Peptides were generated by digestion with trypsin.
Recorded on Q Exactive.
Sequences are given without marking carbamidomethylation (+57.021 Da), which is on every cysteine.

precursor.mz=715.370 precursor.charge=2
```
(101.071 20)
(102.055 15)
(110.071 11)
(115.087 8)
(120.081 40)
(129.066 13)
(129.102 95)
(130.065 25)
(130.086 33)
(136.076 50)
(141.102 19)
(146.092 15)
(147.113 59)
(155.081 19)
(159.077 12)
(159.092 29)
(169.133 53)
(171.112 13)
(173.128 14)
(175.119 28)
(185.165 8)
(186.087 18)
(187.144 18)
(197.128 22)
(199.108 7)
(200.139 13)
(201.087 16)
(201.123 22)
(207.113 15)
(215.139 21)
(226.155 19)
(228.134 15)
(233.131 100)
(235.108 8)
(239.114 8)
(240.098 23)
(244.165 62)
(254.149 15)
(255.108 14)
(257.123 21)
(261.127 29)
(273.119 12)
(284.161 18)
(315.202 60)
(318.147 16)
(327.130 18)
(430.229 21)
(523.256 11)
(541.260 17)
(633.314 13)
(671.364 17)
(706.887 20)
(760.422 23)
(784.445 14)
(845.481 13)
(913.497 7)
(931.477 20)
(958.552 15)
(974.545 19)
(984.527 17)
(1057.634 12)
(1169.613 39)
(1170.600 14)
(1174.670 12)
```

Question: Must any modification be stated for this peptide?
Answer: Yes, the following: oxidation on M1.

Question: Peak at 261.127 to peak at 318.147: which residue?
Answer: The observed gap, 57.020, agrees with the residue mass of glycine (G), 57.021.

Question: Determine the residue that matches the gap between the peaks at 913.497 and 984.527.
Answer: Here the gap is 71.030, a match for alanine (A) with its residue mass of 71.037.

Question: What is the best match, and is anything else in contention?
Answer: M[Oxidation]IGQAELLQDPAK
Estimated probability: 98%
Close rivals: nothing close

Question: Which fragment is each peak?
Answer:
101.071 → immonium Q
102.055 → immonium E
129.102 → y(1)-18
130.086 → y(1)-17
147.113 → y(1)
197.128 → b(2)-64
200.139 → y(2)-18
201.123 → y(2)-17
233.131 → a(2)
254.149 → b(3)-64
257.123 → internal GQA
261.127 → b(2)
315.202 → y(3)
318.147 → b(3)
430.229 → y(4)
541.260 → y(5)-17
671.364 → y(6)
913.497 → y(8)
984.527 → y(9)
1169.613 → y(11)

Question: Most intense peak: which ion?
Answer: The ion observed at m/z 233.131 is a(2). It represents the first 2 residues (MI), charge 1+, minus CO.